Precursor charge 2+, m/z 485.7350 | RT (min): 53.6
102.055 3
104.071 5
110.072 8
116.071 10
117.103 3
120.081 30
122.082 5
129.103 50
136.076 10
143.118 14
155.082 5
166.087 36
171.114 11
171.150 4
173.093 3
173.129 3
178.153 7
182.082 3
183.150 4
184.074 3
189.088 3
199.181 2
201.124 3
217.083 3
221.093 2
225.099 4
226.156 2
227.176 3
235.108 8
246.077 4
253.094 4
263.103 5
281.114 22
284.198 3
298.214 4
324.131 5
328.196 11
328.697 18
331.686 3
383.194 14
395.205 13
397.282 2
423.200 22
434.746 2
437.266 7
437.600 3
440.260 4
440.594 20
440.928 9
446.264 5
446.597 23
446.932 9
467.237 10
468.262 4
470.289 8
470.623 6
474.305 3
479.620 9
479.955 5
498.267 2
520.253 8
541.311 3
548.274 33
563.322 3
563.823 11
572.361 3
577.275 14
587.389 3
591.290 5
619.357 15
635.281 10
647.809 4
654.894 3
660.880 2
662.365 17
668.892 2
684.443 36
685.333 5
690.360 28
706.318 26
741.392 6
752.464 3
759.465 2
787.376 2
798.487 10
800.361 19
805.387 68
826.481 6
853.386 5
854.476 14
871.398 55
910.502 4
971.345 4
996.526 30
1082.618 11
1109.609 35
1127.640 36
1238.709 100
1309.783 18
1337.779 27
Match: VADHPGIDF (99%)
Modifications: none
Precursor mass error: -0.2 ppm
Intensity explained: 37%
Protein's organism: Homo sapiens
Interpreted peaks:
mz,ion
166.087,y1
281.114,y2
548.274,y5
685.333,y6
800.361,y7
871.398,y8
171.114,b2
423.200,b4
520.253,b5
577.275,b6
690.360,b7
805.387,b8
263.103,y2-H2O
853.386,y8-H2O
787.376,b8-H2O
143.118,a2
395.205,a4
662.365,a7
324.131,int ADH
383.194,int PGID
110.072,imm H
120.081,imm F
Looks chimeric with: ATNPISRVL [z=2] - b2 173.093, y4 474.305, y5 587.389, y6 684.443, y7 798.487

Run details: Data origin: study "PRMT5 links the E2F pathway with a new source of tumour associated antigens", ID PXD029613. Sample origin: Homo sapiens. Conditions of this sample: strain: HCT116; material: colon cancer cells. Digestion protocol: none (no protease). Which instrument? Orbitrap Fusion Lumos.